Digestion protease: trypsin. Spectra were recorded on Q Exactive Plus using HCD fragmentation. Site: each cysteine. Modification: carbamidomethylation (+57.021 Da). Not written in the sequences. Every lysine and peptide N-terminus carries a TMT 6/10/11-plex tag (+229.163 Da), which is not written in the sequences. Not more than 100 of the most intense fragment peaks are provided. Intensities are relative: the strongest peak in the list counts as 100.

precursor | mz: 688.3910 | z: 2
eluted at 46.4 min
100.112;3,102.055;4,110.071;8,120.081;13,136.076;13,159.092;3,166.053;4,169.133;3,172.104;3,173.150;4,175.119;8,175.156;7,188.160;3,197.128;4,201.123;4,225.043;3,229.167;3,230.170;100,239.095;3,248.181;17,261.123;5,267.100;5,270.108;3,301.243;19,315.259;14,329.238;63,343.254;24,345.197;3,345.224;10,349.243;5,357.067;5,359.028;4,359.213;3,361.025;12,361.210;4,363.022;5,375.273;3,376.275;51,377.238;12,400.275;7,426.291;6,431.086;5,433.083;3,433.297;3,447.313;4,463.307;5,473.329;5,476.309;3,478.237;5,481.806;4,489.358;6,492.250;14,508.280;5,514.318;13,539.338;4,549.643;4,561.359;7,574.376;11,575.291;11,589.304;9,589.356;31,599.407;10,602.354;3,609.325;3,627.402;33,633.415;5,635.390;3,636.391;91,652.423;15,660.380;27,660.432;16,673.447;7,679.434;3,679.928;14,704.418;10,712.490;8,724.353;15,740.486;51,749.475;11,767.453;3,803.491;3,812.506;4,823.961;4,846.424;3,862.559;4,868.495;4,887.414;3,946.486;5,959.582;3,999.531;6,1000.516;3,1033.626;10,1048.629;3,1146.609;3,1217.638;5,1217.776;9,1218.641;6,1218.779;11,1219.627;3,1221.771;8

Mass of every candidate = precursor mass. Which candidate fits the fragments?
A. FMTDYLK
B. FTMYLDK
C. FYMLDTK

Choose A, FMTDYLK.

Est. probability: 0.99
Fragment annotation:
* 230.17 = cleaved tag
* 376.28 = y(1)
* 724.35 = b(4)
* 652.42 = y(3)
* 136.08 = imm Y
* 120.08 = imm F
* 377.24 = b(1)
* 489.36 = y(2)
* 999.53 = y(6)
* 508.28 = b(2)
* 349.24 = a(1)
* 868.50 = y(5)
* 887.41 = b(5)
* 635.39 = y(3)-NH3
* 767.45 = y(4)
* 609.33 = b(3)
Likely interfering peptide: VFIDVPTK, 2+, precursor 688.93. Ions: b(2) 476.31, y(3) 574.38, y(4) 673.45, b(4) 704.42, y(7) 1048.63